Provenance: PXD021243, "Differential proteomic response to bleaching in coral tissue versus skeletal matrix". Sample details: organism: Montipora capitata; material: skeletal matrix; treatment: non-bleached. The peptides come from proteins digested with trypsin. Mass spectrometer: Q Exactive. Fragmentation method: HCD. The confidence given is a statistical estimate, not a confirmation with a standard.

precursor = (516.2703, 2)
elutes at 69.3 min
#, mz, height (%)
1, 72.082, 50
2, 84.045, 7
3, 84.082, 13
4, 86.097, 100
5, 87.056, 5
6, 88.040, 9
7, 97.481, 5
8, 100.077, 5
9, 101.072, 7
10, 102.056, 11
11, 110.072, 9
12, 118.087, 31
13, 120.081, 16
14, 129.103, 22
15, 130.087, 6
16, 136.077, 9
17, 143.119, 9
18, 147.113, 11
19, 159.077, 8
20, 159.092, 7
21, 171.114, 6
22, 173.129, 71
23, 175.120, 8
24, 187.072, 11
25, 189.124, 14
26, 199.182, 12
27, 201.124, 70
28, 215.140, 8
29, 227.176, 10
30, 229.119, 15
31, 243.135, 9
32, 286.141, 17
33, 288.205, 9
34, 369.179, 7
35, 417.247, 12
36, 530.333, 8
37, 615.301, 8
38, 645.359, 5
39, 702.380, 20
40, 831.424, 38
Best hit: SLEGDIERL
Certainty: probable, 90%
Formula: C43H74N12O17 | Explained intensity: 64% | Bonds covered: 6 of 8 | Residues the ladder does not order: S1-L2, R8-L9
Peaks accounted for: 84.045 -> imm(E-18), 86.097 -> imm(L/I), 88.040 -> imm(D), 102.056 -> imm(E), 159.077 -> int. EG-28, 173.129 -> a(2), 187.072 -> int. EG, 201.124 -> b(2), 215.140 -> int. LE-28, 229.119 -> int. DI, 243.135 -> int. LE, 286.141 -> int. GDI, 288.205 -> y(2), 369.179 -> b(4)-18, 417.247 -> y(3), 530.333 -> y(4), 615.301 -> b(6), 645.359 -> y(5), 702.380 -> y(6), 831.424 -> y(7)